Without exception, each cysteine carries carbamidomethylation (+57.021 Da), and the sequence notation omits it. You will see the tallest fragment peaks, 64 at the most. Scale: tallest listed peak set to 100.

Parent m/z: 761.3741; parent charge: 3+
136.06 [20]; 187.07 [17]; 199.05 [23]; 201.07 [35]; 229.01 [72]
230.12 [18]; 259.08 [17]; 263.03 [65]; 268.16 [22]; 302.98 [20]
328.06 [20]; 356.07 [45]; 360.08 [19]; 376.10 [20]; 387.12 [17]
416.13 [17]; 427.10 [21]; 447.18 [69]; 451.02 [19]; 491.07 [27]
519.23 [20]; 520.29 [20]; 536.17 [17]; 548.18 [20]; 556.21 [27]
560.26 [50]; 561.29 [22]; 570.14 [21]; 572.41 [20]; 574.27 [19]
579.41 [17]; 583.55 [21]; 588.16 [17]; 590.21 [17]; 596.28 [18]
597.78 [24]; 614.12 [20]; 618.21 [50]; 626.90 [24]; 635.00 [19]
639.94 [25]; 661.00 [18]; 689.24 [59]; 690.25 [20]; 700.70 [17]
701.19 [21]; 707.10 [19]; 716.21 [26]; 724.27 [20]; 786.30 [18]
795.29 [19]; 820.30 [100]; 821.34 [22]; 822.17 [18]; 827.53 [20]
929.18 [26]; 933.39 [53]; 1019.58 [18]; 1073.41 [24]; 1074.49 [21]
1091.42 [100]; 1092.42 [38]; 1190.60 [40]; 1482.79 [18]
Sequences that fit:
1) VEMITPEEYVGTLMELGQSR [secure, 99%]
Chemical formula: C98H160N24O34S2; Calculated monoisotopic mass: 2281.0970 Da; Precursor error: +1.5 ppm; Share of listed intensity explained: 45%; Backbone bonds with an ion: 11 of 19; Source protein: Elongation factor 4 (lepA, Q112D2)
Peak annotations: y4 at 447.18, y5 at 560.26, y6 at 689.24, y7 at 820.30, y8 at 933.39, y10 at 1091.42, y11 at 1190.60, y13 at 1482.79, b2 at 229.01, b3 at 360.08, b5 at 574.27, y10-H2O at 1073.41, b5-H2O at 556.21, a2 at 201.07, b10 2+ or y11 2+ at 596.28, imm. Y at 136.06, y5 isotope at 561.29, y6 isotope at 690.25, y7 isotope at 821.34, y10-H2O isotope at 1074.49

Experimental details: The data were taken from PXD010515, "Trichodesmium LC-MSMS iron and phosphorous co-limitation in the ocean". This sample is of Trichodesmium erythraeum IMS101 origin. Conditions of this sample: strain: IMS101. Proteolytic enzyme: trypsin. Run on Orbitrap Fusion. Fragment tolerance: 0.5 m/z.